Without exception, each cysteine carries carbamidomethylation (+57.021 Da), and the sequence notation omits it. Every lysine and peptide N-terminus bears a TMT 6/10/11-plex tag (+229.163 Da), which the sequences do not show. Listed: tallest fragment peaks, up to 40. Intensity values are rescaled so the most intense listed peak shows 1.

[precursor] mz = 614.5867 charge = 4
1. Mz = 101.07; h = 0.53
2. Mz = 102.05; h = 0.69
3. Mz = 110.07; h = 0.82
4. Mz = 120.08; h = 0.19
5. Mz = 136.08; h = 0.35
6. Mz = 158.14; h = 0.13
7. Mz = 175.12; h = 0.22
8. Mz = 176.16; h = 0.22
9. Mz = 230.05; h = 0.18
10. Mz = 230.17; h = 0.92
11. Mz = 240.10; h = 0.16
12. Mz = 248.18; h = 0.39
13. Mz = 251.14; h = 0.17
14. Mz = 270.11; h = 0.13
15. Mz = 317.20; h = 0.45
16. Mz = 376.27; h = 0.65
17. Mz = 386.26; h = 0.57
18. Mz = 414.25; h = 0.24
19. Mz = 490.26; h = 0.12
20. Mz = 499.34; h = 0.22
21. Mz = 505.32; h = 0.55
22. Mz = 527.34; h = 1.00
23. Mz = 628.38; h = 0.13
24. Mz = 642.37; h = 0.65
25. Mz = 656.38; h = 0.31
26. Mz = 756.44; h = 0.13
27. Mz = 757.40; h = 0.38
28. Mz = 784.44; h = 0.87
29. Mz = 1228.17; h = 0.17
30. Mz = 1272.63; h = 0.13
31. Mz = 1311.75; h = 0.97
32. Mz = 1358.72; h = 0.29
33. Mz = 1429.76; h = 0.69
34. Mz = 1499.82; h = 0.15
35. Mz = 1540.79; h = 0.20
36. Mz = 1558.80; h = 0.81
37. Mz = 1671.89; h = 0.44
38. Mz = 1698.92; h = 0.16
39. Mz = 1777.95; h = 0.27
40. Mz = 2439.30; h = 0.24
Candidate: SPLEQLEAEKDDHEK
Confidence: confident
PTMs: only the fixed ones; Chemical formula: C98[13C]12H178N23[15N]3O36; Precursor error: -1.4 ppm; Explained intensity: 75%; Backbone bonds with an ion: 12 of 14
Peak assignments: [(101.07, "Imm-Q"), (102.05, "Imm-E"), (110.07, "Imm-H"), (230.17, "tag ion"), (317.20, "b1"), (376.27, "y1"), (386.26, "a2"), (414.25, "b2"), (499.34, "a3"), (505.32, "y2"), (527.34, "b3"), (628.38, "a4"), (642.37, "y3"), (656.38, "b4"), (756.44, "a5"), (757.40, "y4"), (784.44, "b5"), (1228.17, "prec++"), (1358.72, "y7"), (1429.76, "y8"), (1540.79, "y9-H2O"), (1558.80, "y9"), (1671.89, "y10"), (1698.92, "b11")]

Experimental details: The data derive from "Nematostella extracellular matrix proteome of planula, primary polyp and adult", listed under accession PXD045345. The sample was prepared from Nematostella vectensis. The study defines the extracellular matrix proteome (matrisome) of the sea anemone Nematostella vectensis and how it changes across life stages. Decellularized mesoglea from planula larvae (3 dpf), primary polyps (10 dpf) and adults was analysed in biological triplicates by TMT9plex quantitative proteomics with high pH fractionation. Conditions of this sample: material: decellularized mesoglea (extracellular matrix). Digestion was done with trypsin. Data were collected on Q Exactive.